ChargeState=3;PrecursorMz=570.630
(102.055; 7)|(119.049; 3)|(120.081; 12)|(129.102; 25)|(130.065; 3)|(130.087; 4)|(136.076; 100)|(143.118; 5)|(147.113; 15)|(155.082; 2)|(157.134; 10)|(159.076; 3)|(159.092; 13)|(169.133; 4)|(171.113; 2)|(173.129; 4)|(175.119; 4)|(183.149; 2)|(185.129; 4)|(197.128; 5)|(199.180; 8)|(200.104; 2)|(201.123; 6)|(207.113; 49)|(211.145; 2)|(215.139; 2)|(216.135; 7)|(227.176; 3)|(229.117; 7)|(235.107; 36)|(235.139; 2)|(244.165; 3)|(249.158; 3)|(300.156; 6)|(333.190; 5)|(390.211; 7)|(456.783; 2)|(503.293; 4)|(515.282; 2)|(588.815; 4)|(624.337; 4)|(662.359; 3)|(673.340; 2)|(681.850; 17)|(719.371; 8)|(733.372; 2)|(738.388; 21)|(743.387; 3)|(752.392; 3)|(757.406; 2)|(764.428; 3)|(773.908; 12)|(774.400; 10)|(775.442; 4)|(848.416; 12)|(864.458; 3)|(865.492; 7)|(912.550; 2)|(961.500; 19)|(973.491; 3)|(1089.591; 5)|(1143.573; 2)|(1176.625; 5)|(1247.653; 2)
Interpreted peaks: 102.06 imm. E; 129.10 y1-H2O; 130.09 y1-NH3; 136.08 imm. Y; 143.12 internal-LG-CO; 147.11 y1; 157.13 internal-AI-CO; 159.08 internal-AS; 159.09 imm. W; 171.11 internal-LG; 185.13 internal-AI; 201.12 internal-ID-CO; 207.11 a2; 216.14 internal-SK; 229.12 internal-ID; 235.11 b2; 300.16 internal-AID; 333.19 y2; 390.21 y3; 503.29 y4; 588.82 y10²⁺; 624.34 y11²⁺; 673.34 y12-NH3²⁺; 681.85 y12²⁺; 719.37 y6; 738.39 y13²⁺; 773.91 y14²⁺; 848.42 y7; 961.50 y8; 973.49 b9-H2O; 1089.59 y9; 1176.63 y10; 1247.65 y11
Putative IDs:
* YAIDASKLESELGWK | firm
Calculated monoisotopic mass: 1708.8672 Da
Matched intensity: 79%
Bonds covered: 13 of 14
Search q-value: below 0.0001
Neutral mass: 1708.868 Da

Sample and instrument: Proteins were cut into peptides with trypsin. The instrument in this experiment was Orbitrap Exploris 480; ions were fragmented by HCD.